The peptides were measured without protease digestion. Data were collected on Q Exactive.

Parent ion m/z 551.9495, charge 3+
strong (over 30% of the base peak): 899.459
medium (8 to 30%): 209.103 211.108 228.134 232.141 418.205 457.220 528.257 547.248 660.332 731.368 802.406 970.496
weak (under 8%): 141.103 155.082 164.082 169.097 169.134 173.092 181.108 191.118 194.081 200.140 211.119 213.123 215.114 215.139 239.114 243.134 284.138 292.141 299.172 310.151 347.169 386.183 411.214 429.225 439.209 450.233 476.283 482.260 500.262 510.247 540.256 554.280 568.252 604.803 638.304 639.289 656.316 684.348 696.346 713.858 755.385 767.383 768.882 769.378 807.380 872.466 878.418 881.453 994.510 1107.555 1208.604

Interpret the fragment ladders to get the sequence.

At charge 3+, a precursor m/z of 551.9495 gives a neutral mass of 1652.827 Da.

y ladder, read from the C-terminal end, beginning with water plus a proton (19.018):
y2 232.141: +213.123 = tentatively G + R, or N + V, order unknown
y3 347.169: +115.028 = D
y4 418.205: +71.036 = A
y5 547.248: +129.043 = E
y6 660.332: +113.084 = L/I
y7 731.368: +71.036 = A
y8 802.406: +71.038 = A
y9 899.459: +97.053 = P
y10 970.496: +71.037 = A
y11 1107.555: +137.059 = H
y12 1208.604: +101.049 = T
Mass difference, last y ion to MH+: 445.23 = an open gap

The b ions, taken from the N-terminus, build up from a proton (1.007):
b2 228.134: +227.127 = tentatively A + R, or L/I + N, or Q + V, order unknown
b3 299.172: +71.038 = A
b 684.348: +385.176 = an open gap
b 755.385: +71.037 = A
b 994.510: +239.125 = an open gap

b 299.172 plus y 1208.604 differs from the neutral mass plus two protons by 147.07 = F

These singly charged ions give only part of the sequence: [gap 227.127]AFTHAPAALEAD[gap 213.123]. Read L as L or I.

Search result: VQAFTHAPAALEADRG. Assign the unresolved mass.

- VQ: calculated 227.127, observed 227.127
- RG: calculated 213.123, observed 213.123
The peptide's calculated mass is 1652.827 Da.

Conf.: 0.99
Fragment annotation: {"int AP-CO": 141.103, "int AP": 169.097, "int HA-CO": 181.108, "a2": 200.140, "int HA": 209.103, "b2-NH3": 211.108, "int TH-CO": 211.119, "y2-NH3": 215.114, "int LE-CO": 215.139, "b2": 228.134, "y2": 232.141, "int TH": 239.114, "int LE": 243.134, "int THA-H2O": 292.141, "b3": 299.172, "int THA": 310.151, "y3": 347.169, "int FTH": 386.183, "y4": 418.205, "y9^2": 450.233, "int AFTH": 457.220, "int PAALE": 482.260, "y5": 547.248, "y11^2": 554.280, "y12^2": 604.803, "y6": 660.332, "b6": 684.348, "y14^2": 713.858, "y7": 731.368, "b7": 755.385, "y15-H2O^2": 768.882, "y15-NH3^2": 769.378, "y8": 802.406, "y9-H2O": 881.453, "y9": 899.459, "y10": 970.496, "b10": 994.510, "y11": 1107.555, "y12": 1208.604}